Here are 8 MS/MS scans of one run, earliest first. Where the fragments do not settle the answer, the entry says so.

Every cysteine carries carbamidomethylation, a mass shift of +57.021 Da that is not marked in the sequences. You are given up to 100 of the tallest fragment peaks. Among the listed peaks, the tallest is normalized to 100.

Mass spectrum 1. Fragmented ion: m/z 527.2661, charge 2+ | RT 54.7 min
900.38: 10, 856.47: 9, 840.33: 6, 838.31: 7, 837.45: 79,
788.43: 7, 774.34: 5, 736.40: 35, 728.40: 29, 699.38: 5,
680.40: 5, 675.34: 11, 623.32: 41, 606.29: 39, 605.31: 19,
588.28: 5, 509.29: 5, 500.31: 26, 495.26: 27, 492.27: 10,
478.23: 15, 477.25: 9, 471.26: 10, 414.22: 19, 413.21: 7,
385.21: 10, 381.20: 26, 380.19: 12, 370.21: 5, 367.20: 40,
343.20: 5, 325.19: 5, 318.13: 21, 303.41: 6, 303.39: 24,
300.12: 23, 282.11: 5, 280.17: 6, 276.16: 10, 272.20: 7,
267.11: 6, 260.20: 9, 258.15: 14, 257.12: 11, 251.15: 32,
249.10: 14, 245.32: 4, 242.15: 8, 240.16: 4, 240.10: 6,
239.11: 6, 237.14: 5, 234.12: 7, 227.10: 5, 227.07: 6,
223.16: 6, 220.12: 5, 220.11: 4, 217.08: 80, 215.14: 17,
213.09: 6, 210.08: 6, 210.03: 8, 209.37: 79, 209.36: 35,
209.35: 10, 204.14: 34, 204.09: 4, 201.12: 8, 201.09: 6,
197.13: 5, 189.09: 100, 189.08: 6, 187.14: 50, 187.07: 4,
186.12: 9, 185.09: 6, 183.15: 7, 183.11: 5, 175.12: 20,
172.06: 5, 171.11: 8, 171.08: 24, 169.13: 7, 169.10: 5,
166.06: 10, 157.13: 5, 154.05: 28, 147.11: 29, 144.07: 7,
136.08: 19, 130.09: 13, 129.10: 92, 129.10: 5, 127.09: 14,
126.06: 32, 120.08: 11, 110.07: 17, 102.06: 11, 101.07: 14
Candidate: SETLQQYGK
Confidence: firm, 99%
Mass error: +3.6 ppm
Matched peaks: 101.07 [immonium Q], 102.06 [immonium E], 129.10 [y_1-H2O], 130.09 [y_1-NH3], 136.08 [immonium Y], 147.11 [y_1], 186.12 [y_2-H2O], 189.09 [a_2], 204.14 [y_2], 217.08 [b_2], 300.12 [b_3-H2O], 318.13 [b_3], 325.19 [internal-TLQ-H2O], 343.20 [internal-TLQ], 367.20 [y_3], 370.21 [internal-LQQ], 413.21 [b_4-H2O], 471.26 [internal-TLQQ], 477.25 [y_4-H2O], 478.23 [y_4-NH3], 495.26 [y_4], 606.29 [y_5-NH3], 623.32 [y_5], 736.40 [y_6], 837.45 [y_7]

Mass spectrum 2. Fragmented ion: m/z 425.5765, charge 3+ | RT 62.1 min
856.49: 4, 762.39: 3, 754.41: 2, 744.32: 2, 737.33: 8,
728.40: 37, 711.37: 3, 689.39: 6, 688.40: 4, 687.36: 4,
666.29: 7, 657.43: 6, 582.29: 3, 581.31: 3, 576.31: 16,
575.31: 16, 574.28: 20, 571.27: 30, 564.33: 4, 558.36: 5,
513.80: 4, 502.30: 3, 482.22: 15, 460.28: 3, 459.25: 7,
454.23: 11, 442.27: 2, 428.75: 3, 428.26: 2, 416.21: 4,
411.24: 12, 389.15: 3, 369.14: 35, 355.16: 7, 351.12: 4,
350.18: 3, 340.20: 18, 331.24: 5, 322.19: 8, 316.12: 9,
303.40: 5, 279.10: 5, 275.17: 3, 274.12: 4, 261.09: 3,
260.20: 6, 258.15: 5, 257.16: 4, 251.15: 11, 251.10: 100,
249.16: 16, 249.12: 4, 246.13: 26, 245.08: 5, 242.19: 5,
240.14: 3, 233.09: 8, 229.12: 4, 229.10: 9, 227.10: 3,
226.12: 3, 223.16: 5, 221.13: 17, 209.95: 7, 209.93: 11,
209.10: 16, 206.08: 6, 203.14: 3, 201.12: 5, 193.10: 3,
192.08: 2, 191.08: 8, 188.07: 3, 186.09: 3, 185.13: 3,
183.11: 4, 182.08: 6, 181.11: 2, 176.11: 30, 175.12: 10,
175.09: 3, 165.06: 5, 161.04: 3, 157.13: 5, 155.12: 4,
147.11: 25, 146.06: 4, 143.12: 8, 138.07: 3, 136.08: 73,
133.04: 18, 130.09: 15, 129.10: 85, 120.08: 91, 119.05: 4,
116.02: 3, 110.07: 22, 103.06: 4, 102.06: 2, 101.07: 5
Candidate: FTGLKPEQVQK
Confidence: good, 95%
Mass error: +3.6 ppm
Matched peaks: 101.07 [immonium Q], 102.06 [immonium E], 120.08 [immonium F], 129.10 [y_1-H2O], 130.09 [y_1-NH3], 147.11 [y_1], 221.13 [a_2], 249.12 [b_2], 257.16 [y_2-H2O], 258.15 [y_2-NH3], 275.17 [y_2], 428.75 [y_7++], 502.30 [y_4], 513.80 [y_9++], 564.33 [y_10++], 711.37 [y_6-NH3], 728.40 [y_6], 856.49 [y_7]

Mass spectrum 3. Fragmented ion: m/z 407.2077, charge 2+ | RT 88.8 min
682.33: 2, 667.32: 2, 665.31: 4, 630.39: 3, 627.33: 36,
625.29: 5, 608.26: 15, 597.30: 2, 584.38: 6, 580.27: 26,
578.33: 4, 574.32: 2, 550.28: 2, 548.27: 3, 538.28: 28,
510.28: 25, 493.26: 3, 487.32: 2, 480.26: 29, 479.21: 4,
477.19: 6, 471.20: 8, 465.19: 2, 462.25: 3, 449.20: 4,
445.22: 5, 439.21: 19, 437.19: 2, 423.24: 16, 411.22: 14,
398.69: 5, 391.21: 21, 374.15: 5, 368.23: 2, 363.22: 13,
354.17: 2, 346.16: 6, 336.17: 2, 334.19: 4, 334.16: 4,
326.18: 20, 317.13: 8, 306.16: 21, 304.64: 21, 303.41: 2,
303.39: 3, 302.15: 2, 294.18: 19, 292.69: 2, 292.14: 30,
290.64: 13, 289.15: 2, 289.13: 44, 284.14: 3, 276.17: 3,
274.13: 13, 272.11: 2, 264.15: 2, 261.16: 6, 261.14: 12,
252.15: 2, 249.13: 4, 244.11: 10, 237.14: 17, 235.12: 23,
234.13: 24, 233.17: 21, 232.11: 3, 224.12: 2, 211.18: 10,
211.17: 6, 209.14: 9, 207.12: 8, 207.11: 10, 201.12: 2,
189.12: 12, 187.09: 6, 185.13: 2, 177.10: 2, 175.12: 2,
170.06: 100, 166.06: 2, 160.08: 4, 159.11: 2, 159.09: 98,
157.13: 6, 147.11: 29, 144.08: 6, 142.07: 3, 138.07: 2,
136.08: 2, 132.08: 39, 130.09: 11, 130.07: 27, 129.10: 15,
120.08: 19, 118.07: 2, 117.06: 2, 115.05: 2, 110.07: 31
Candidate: WFGPHVA
Confidence: good, 85%
Lower-ranked matches: other (speculative, 15%)
Mass error: +4.8 ppm
Matched peaks: 110.07 [immonium H], 120.08 [immonium F], 159.09 [immonium W], 189.12 [y_2], 292.14 [internal-GPH], 302.15 [internal-FGP], 306.16 [a_2], 326.18 [y_3], 334.16 [b_2], 334.19 [internal-PHV], 391.21 [internal-GPHV], 398.69 [precursor-NH3++], 423.24 [y_4], 439.21 [internal-FGPH], 480.26 [y_5], 597.30 [a_5], 625.29 [b_5], 627.33 [y_6]

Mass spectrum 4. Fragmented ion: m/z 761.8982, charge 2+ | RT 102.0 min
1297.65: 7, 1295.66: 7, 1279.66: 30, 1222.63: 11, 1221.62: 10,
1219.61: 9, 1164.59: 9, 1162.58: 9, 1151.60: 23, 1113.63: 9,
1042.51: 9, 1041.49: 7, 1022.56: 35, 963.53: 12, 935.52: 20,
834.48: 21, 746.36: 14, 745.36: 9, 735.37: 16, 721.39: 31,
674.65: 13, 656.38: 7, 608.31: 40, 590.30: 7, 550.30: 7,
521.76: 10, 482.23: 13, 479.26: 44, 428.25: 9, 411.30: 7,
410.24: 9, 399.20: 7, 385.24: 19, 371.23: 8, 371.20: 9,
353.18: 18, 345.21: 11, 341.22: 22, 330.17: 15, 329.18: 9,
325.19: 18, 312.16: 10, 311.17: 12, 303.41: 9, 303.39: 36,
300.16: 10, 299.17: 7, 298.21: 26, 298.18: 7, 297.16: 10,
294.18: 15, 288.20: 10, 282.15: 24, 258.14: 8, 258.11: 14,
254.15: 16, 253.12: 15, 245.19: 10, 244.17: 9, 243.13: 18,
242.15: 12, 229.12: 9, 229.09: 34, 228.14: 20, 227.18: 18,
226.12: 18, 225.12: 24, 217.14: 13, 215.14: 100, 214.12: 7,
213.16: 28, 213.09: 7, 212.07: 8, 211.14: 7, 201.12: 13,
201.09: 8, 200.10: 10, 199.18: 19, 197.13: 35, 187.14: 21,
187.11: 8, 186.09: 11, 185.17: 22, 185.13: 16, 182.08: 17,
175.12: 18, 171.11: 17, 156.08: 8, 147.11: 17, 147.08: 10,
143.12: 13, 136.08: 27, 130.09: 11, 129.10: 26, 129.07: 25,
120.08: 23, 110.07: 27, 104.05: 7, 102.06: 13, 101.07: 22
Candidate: EIGAESTLIEGQFK as its M+1 isotope
Confidence: firm, 99%
Matched peaks: 101.07 [immonium Q], 102.06 [a_1], 120.08 [immonium F], 129.10 [y_1-H2O], 130.09 [y_1-NH3], 147.11 [y_1], 215.14 [a_2], 225.12 [b_2-H2O], 242.15 [internal-IGA], 243.13 [b_2], 258.11 [internal-GAE], 282.15 [b_3-H2O], 294.18 [y_2], 300.16 [b_3], 353.18 [b_4-H2O], 371.20 [b_4], 479.26 [y_4], 482.23 [b_5-H2O], 590.30 [y_5-H2O], 608.31 [y_5], 721.39 [y_6], 834.48 [y_7], 935.52 [y_8], 1022.56 [y_9], 1151.60 [y_10], 1222.63 [y_11], 1279.66 [y_12]

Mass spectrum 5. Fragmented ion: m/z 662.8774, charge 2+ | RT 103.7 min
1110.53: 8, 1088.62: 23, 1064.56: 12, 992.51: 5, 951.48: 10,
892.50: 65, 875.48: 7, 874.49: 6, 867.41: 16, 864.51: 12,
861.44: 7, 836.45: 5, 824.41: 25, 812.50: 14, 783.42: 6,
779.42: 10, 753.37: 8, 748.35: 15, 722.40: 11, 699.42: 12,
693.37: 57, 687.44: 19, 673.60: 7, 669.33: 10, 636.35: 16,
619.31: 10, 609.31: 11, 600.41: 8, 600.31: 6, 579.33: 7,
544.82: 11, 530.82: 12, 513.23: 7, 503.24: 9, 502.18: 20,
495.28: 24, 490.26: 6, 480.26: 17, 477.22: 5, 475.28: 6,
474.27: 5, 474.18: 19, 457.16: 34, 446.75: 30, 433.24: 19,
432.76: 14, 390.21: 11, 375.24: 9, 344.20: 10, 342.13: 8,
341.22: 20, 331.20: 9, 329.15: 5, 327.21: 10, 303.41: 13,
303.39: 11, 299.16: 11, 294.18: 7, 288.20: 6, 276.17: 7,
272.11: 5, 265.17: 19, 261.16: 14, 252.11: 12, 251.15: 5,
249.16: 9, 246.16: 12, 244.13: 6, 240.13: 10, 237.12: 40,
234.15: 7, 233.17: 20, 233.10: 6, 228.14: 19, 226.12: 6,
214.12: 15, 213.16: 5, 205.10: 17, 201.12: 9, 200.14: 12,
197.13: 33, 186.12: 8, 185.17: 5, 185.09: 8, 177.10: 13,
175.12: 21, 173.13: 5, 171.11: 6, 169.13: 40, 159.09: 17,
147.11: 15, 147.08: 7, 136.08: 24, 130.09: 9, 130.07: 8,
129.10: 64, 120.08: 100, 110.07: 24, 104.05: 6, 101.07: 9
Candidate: KGGTQHLGLPVFA
Confidence: firm, 99%
Mass error: +7.8 ppm
Matched peaks: 101.07 [immonium Q], 110.07 [immonium H], 120.08 [immonium F], 186.12 [b_2], 226.12 [b_3-NH3], 237.12 [y_2], 344.20 [b_4], 390.21 [b_8++], 433.24 [y_4], 446.75 [b_9++], 480.26 [internal-TQHL], 495.28 [b_10++], 544.82 [b_11++], 609.31 [b_6], 722.40 [b_7], 779.42 [b_8], 864.51 [a_9], 874.49 [b_9-H2O], 875.48 [b_9-NH3], 892.50 [b_9], 1088.62 [b_11]

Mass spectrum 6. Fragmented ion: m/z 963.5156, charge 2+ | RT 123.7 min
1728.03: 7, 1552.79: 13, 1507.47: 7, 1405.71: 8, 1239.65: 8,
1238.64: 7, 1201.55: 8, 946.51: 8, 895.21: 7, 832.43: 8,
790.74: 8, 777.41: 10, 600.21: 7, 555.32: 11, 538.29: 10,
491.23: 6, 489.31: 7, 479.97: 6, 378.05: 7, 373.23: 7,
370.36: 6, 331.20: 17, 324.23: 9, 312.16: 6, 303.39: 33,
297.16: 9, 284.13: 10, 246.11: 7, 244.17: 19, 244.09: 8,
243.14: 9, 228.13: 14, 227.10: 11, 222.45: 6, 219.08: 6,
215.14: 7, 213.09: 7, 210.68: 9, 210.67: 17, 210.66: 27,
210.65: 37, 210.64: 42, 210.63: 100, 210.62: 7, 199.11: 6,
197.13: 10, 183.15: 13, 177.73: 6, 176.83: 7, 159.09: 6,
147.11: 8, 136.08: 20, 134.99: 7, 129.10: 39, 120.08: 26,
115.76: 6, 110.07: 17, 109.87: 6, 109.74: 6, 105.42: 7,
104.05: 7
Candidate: KLMPLIDSSYGFSELPK as its M+1 isotope
Confidence: fair, 70%
Lower-ranked matches: other (speculative, 30%)
Matched peaks: 104.05 [immonium M], 120.08 [immonium F], 129.10 [y_1-H2O], 136.08 [immonium Y], 147.11 [y_1], 244.17 [y_2], 373.23 [b_3], 555.32 [y_5-H2O], 777.41 [y_7], 832.43 [b_15-H2O++], 1552.79 [y_14]

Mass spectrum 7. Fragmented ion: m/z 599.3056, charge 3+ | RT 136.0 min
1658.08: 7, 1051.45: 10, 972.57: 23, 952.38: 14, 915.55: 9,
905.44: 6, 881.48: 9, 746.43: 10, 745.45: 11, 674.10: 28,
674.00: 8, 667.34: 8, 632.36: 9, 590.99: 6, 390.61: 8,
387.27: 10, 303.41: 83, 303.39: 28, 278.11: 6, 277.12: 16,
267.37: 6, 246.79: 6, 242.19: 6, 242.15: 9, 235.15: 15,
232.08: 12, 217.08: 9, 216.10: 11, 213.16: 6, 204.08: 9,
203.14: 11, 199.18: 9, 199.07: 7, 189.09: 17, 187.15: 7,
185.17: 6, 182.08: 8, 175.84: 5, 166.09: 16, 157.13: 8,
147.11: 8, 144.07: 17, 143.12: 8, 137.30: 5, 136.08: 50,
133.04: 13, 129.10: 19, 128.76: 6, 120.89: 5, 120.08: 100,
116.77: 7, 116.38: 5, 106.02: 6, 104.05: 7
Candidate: DTCALDFGGLIEDLKK as its M+1 isotope
Confidence: good, 90%
Matched peaks: 120.08 [immonium F], 129.10 [y_1-H2O], 133.04 [immonium C(cam)], 147.11 [y_1], 189.09 [a_2], 199.07 [b_2-H2O], 217.08 [b_2], 632.36 [y_5], 745.45 [y_6], 915.55 [y_8], 972.57 [y_9]

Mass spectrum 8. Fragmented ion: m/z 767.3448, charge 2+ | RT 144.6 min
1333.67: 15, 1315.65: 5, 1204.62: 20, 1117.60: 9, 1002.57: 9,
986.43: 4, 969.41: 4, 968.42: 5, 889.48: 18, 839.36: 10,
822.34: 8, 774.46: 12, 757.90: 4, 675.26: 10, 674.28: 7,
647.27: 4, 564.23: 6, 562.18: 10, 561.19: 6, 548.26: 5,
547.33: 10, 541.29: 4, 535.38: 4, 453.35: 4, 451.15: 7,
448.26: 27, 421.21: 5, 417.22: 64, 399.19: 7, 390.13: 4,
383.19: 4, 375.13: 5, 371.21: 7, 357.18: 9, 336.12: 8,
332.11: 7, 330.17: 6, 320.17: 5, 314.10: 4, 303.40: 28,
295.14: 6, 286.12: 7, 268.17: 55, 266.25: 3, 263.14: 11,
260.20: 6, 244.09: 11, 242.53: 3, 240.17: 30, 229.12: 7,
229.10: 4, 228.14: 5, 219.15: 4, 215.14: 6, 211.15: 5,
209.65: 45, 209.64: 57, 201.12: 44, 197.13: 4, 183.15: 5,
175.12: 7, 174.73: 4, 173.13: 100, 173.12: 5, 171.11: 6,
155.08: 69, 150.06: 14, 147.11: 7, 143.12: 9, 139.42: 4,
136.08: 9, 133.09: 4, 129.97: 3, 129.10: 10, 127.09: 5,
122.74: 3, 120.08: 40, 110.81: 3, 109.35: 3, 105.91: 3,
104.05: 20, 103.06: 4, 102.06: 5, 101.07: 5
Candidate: QDYGDIFFMPGIM
Confidence: firm, 99%
Mass error: +4.6 ppm
Matched peaks: 101.07 [a_1], 104.05 [immonium M], 120.08 [immonium F], 136.08 [immonium Y], 150.06 [y_1], 244.09 [b_2], 263.14 [y_2], 268.17 [internal-PGI], 286.12 [internal-MPG], 320.17 [y_3], 336.12 [internal-DYG], 390.13 [b_3-NH3], 417.22 [y_4], 451.15 [internal-DYGD], 548.26 [y_5], 561.19 [b_5-H2O], 562.18 [b_5-NH3], 674.28 [b_6-H2O], 675.26 [b_6-NH3], 839.36 [b_7], 968.42 [b_8-H2O], 969.41 [b_8-NH3], 986.43 [b_8]

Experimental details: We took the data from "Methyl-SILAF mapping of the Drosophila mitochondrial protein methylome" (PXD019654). Material from Drosophila melanogaster was analysed. The sample was digested using trypsin. Fragmentation used: HCD.